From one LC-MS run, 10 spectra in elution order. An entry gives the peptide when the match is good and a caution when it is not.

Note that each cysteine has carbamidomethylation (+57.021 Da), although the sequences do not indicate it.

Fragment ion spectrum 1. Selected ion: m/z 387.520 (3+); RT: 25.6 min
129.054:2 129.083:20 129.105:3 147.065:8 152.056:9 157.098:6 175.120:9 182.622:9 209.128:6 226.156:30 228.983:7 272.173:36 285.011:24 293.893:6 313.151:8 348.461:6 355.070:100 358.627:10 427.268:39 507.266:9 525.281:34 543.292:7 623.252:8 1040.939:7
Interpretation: KPSPQPSS[Phospho]PR - 60%; alternatively KPS[Phospho]PQPSSPR - 30%; alternatively KPSPQPS[Phospho]SPR - 10%
Too few site-determining ions to place the modification firmly.
Species: Homo sapiens
Ions assigned for the first candidate: y2 = 272.173, y5-H3PO4 = 525.281, b2 = 226.156, y1 = 175.120, int(SPQ) = 313.151, y5 = 623.252, b2-NH3 = 209.128, b3++ = 157.098

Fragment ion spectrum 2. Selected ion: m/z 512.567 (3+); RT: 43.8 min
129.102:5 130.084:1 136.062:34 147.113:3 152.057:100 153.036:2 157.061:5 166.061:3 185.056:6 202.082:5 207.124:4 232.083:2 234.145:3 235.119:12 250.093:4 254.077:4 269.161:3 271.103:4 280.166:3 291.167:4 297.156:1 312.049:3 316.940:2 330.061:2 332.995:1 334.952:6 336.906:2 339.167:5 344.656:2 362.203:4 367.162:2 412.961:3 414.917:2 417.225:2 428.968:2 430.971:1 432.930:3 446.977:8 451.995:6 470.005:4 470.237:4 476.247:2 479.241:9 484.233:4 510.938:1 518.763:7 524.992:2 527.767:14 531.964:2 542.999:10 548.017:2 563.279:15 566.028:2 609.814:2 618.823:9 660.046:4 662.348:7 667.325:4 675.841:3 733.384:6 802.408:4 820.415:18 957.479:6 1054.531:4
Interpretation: SNS[Phospho]LPHSAVSNAGSK - 99%
Bond coverage: 12 of 14; Species: Homo sapiens; Order not shown by the fragments: S1-N2, S3-L4
Ions assigned: y9 = 820.415, y6 = 563.279, y11++ = 527.767, y13-H3PO4++ = 618.823, y10++ = 479.241, y11-H2O++ = 518.763, y7 = 662.348, y8 = 733.384, y10 = 957.479, b2-NH3 = 185.056, b2 = 202.082, y1-H2O = 129.102, y3 = 291.167, y11 = 1054.531, y10-H2O++ = 470.237, y9-H2O = 802.408, b3-H3PO4 = 271.103, y4 = 362.203, y2 = 234.145, y1 = 147.113, y14-H3PO4++ = 675.841, y5 = 476.247, y1-NH3 = 130.084

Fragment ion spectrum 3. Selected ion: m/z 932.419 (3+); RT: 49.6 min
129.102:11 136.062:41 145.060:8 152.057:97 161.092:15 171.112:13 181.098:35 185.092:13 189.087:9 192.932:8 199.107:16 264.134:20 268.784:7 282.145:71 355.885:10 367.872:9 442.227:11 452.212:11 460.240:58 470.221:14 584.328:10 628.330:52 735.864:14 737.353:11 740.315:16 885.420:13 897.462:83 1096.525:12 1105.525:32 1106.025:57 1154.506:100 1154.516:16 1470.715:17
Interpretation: TSPTTPEASATNS[Phospho]PCTSKPATPAPSEK - 40%; alternatively TSPTTPEAS[Phospho]ATNSPCTSKPATPAPSEK - 10%; alternatively TSPTTPEASAT[Phospho]NSPCTSKPATPAPSEK - 5%; alternatively anything else - 45%
Too few site-determining ions to place the modification firmly.
Ions assigned for the first candidate: y9 = 897.462, y4 = 460.240, y22-H3PO4++ M+1 = 1106.025, y6 = 628.330, y22-H3PO4++ = 1105.525, y14 = 1470.715, y22++ = 1154.516, a2 = 161.092, b5-H2O = 470.221, y14++ = 735.864, y4-H2O = 442.227, y1-H2O = 129.102, b2 = 189.087

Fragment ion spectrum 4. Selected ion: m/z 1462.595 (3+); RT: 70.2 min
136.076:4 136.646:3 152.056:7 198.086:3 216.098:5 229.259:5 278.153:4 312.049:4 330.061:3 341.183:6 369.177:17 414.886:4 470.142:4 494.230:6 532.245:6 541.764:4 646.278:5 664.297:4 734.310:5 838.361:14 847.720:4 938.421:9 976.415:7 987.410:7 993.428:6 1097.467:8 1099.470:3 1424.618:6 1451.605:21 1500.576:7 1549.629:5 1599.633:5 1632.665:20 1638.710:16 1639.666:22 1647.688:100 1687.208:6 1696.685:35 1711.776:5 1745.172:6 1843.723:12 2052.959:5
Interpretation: QSGLYDSQNPPTVNNCAQDRES[Phospho]PDGSYTEEQSQESEMK - 50%; alternatively anything else - 50%
Ions assigned: y28-H2O++ = 1639.666, y14 = 1632.665, b4-NH3 = 369.177, y7 = 838.361, b9-NH3 = 976.415, b9 = 993.428, b5-NH3 = 532.245, y4 = 494.230, b6-H2O = 646.278, b2 = 216.098, b7-NH3 = 734.310, y2 = 278.153, b6 = 664.297, imm(Y) = 136.076, b2-H2O = 198.086

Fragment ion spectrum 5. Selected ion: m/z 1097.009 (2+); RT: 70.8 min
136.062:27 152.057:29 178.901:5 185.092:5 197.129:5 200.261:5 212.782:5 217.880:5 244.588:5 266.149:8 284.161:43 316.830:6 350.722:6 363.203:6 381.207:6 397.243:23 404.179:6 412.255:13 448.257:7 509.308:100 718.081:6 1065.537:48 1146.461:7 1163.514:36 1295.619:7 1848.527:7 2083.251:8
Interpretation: SPVLSNTTTEPASTMS[Phospho]PPPAK - 75%; alternatively SPVLSNTTTEPAST[Phospho]MSPPPAK - 10%; alternatively SPVLSNTTTEPAS[Phospho]TMSPPPAK - 5%
Too few site-determining ions to place the modification firmly.
Species: Homo sapiens
Ions assigned for the first candidate: y5 = 509.308, y11-H3PO4 = 1065.537, b3 = 284.161, y11 = 1163.514, b4 = 397.243, y4 = 412.255, b3-H2O = 266.149, y13-H3PO4 = 1295.619, int(SNTT) = 404.179, int(PPPA) = 363.203, b2 = 185.092, int(PV) = 197.129

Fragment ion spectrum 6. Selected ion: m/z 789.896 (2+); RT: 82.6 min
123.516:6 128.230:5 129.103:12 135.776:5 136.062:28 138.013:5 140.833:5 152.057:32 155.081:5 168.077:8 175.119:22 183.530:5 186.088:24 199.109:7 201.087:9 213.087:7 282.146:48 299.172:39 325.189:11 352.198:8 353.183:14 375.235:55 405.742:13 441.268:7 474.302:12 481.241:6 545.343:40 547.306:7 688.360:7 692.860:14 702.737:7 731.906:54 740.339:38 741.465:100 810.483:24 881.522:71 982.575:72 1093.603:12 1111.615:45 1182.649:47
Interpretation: QGLAETAS[Phospho]PVAVSLR - 99%
Bond coverage: 7 of 14; Species: Homo sapiens; Order not shown by the fragments: Q1-G2, A4-S8, P9-V10, S13-L14
Ions assigned: y7 = 741.465, y10-H3PO4 = 982.575, y9-H3PO4 = 881.522, y3 = 375.235, b3-NH3 = 282.146, y12-H3PO4 = 1182.649, y11-H3PO4 = 1111.615, y5 = 545.343, b3 = 299.172, y8-H3PO4 = 810.483, b2 = 186.088, y1 = 175.119, b4-NH3 = 353.183, y8-H3PO4++ = 405.742, y4 = 474.302, int(AE) = 201.087, b2-H2O = 168.077, b4-H2O = 352.198, y13-H2O++ = 688.360, y9-H3PO4++ = 441.268, b5-H2O = 481.241

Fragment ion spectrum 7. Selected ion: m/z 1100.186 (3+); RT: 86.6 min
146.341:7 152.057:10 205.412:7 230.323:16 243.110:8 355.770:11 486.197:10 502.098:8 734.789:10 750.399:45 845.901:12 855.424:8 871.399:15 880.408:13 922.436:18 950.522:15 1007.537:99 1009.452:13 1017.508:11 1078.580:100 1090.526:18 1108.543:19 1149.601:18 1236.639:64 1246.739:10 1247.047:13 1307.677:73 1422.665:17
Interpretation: NQENVSHLSVSSAS[Phospho]PTSSVASAAGSITSSSLQK - 55%; alternatively NQENVSHLSVSS[Phospho]ASPTSSVASAAGSITSSSLQK - 10%; alternatively NQENVSHLSVSSASPTS[Phospho]SVASAAGSITSSSLQK - 10%; alternatively NQENVSHLSVSSASPTSS[Phospho]VASAAGSITSSSLQK - 5%; alternatively anything else - 20%
Too few site-determining ions to place the modification firmly.
Ions assigned for the first candidate: y11 = 1078.580, y10 = 1007.537, y14 = 1307.677, y13 = 1236.639, y7 = 750.399, b10 = 1108.543, y12 = 1149.601, b10-H2O = 1090.526, b8 = 922.436, b14-H3PO4 = 1422.665, y9 = 950.522, b9 = 1009.452, b4 = 486.197, b2 = 243.110

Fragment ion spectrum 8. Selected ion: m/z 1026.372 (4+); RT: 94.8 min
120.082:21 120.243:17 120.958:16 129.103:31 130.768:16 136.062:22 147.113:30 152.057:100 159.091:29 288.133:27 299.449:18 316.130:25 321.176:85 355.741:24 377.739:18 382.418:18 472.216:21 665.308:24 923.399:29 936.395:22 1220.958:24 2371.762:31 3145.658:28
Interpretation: WELFDQHEES[Phospho]EEEENQNQEEES[Phospho]EDEEDTQSSK - 60%; alternatively anything else - 40%
Ions assigned: y3 = 321.176, y1-H2O = 129.103, y1 = 147.113, y8 = 923.399, imm(W) = 159.091, a2 = 288.133, b2 = 316.130, y6 = 665.308, imm(F) = 120.082

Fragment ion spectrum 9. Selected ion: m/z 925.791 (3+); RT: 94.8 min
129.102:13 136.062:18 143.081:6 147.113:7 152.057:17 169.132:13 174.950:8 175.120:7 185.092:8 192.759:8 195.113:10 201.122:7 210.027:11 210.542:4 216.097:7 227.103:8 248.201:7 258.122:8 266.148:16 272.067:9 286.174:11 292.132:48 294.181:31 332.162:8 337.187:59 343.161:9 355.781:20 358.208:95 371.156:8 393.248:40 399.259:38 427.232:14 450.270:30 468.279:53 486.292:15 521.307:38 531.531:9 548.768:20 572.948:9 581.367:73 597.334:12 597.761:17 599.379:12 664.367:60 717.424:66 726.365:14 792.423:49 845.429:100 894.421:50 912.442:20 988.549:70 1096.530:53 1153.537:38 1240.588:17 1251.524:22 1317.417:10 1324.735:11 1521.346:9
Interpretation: AAEPPVVQPVPPAALSGPSGEEGLS[Phospho]PGGK - 99%
Bond coverage: 9 of 28; Species: Homo sapiens; Order not shown by the fragments: E3-V7, P9-V10, P11-A14, L15-S16, P18-S25, P26-G28
Ions assigned: y19-H3PO4++ = 845.429, y4 = 358.208, b10 = 988.549, b7 = 664.367, int(PPAA) = 337.187, y12-H3PO4 = 1096.530, y19++ = 894.421, b8 = 792.423, int(PPVV) = 393.248, int(PPVVQ) = 521.307, y13-H3PO4 = 1153.537, int(PPV) = 294.181, int(PPAAL) = 450.270, y13 = 1251.524, y10-H3PO4 = 912.442, y12-H3PO4++ = 548.768, y14-H3PO4 = 1240.588, y12++ = 597.761, int(PPA) = 266.148, y8-H3PO4 = 726.365, y5-H3PO4 = 427.232, y1-H2O = 129.102, y7-H3PO4 = 597.334, b14 = 1324.735, int(PP) = 195.113, int(EP) = 227.103, int(PS) = 185.092, int(PSGE) = 371.156, y1 = 147.113, int(LS) = 201.122, b2 = 143.081

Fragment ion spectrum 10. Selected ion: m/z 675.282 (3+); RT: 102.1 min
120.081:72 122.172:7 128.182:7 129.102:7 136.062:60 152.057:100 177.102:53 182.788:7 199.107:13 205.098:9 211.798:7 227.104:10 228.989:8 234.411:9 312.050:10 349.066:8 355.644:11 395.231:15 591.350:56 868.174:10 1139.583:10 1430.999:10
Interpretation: GFDNPEENSS[Phospho]EFPVTFK - 35%; alternatively GFDNPEENS[Phospho]SEFPVTFK - 25%; alternatively anything else - 40%
Too few site-determining ions to place the modification firmly.
Ions assigned for the first candidate: imm(F) = 120.081, y5 = 591.350, a2 = 177.102, y3 = 395.231, int(PE-CO) = 199.107, int(PE) = 227.104, b2 = 205.098, y1-H2O = 129.102

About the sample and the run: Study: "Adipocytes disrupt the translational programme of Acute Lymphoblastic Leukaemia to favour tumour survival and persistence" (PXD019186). Derived from Homo sapiens. The study asks how bone marrow adipocytes change the signalling of acute lymphoblastic leukaemia cells. Nalm-6 cells were co-cultured with 3T3-L1 adipocytes or pre-adipocytes for 24 or 72 h, then profiled by label-free phosphoproteomics. There were two biological replicates per condition, each injected twice. The sample: strain: Nalm-6; material: leukaemia cells isolated from co-culture; health: acute lymphoblastic leukaemia; medium: RPMI 1640 with 10% FBS; extract: phosphopeptides (TiO2 enrichment). Protease: trypsin. The peptides were measured on Q Exactive.